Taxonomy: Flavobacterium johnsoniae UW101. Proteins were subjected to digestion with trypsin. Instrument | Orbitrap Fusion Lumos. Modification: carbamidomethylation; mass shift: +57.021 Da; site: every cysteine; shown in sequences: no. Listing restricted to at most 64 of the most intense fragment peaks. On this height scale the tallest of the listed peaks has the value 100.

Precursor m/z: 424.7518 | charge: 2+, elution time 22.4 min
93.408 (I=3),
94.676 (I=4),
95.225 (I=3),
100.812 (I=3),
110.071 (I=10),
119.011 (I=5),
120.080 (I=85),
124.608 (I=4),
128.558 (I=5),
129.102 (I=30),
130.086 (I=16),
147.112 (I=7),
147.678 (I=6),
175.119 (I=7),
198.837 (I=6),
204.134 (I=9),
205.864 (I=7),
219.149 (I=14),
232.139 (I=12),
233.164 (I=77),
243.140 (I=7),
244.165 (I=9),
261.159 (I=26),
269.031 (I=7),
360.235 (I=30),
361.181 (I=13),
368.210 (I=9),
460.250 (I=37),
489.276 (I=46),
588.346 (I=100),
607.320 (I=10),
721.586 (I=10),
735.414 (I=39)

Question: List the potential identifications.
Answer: LFVEGRK (near certain)

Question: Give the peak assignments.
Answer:
ion	m/z
y5	588.346
Imm-F	120.080
a2	233.164
y6	735.414
y1-H2O	129.102
b2	261.159
y1-NH3	130.086
y6++	368.210
y1	147.112

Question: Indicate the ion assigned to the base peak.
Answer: m/z 588.346 is labelled y5, which refers to the last 5 residues (VEGRK), charge 1+.